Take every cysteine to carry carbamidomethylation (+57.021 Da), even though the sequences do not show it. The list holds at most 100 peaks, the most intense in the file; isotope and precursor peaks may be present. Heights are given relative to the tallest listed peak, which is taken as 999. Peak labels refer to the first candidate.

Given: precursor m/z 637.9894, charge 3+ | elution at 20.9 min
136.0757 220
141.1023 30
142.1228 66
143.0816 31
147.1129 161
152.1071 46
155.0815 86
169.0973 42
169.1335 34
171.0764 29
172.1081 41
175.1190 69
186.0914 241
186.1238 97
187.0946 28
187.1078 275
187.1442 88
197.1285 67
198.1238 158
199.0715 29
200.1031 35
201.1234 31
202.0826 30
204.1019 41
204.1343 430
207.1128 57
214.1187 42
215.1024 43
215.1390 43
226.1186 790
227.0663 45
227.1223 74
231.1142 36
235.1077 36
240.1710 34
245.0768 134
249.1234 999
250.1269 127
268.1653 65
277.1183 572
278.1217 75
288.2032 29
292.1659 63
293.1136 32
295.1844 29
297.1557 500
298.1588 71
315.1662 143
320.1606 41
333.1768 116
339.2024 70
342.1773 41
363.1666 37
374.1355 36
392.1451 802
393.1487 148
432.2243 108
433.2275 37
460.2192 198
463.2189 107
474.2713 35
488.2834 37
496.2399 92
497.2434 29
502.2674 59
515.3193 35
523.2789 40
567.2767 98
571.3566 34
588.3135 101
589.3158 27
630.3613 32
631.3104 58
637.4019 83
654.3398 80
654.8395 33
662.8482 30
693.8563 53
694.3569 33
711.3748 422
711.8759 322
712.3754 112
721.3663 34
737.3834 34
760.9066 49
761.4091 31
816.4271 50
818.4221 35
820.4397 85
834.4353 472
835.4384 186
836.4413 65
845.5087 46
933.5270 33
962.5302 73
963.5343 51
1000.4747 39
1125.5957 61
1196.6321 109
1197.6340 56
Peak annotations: y1 147.1129, y2 204.1343, y3 333.1768, y4 496.2399, y5 567.2767, y7 737.3834, y8 834.4353, y9 962.5302, y10 1125.5957, y11 1196.6321, y12 2+ 662.8482, y13 2+ 711.3748, y14 2+ 760.9066, y15 2+ 818.4221, b2 277.1183, b3 392.1451, y2-H2O 186.1238, y2-NH3 187.1078, y3-H2O 315.1662, y8-H2O 816.4271, y12-NH3 2+ 654.3398, b3-H2O 374.1355, a2 249.1234, int PG 155.0815, int VP-CO 169.1335, int QA-CO 172.1081, int VP 197.1285, int PQ-CO 198.1238, int QA 200.1031, int AY-CO 207.1128, int DV 215.1024, int PQ 226.1186, int ED-H2O 227.0663, int AY 235.1077, int ED 245.0768, int PGI 268.1653, int YK 292.1659, int YE 293.1136, int PQA 297.1557, int PGIA 339.2024, int QAY 363.1666, int PQAY 460.2192, int PGIAY 502.2674, int PQAYK 588.3135, int PGIAYE 631.3104, imm Y 136.0757, int PQ 13C 227.1223, a2 13C 250.1269, b2 13C 278.1217, int PQA 13C 298.1588, b3 13C 393.1487, y4 13C 497.2434, int PQAYK 13C 589.3158, y12-NH3 2+ 13C 654.8395, y13 2+ 13C 711.8759, y13 2+ 13C2 712.3754, y14 2+ 13C 761.4091, y8 13C 835.4384, y8 13C2 836.4413, y9 13C 963.5343, y11 13C 1197.6340
Best match: FEDVPQAYKPGIAYEGK [near certain, 99%]
Mass error: +2.6 ppm; Explained intensity: 83%; Backbone bonds with an ion: 14 of 16; Neutral mass: 1910.946 Da; Order not fixed by the main ion series: F1-E2, G11-I12

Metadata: The study examines how the fish pathogen Vibrio anguillarum adapts its proteome to conditions mimicking vibriosis: growth phase, oxidative stress, iron limitation and exposure to salmon serum (complement). Cell pellets and secretomes were profiled by label-free proteomics. Conditions of this sample: organism: Vibrio anguillarum. The protease used was trypsin. Which instrument and fragmentation? Q Exactive and HCD.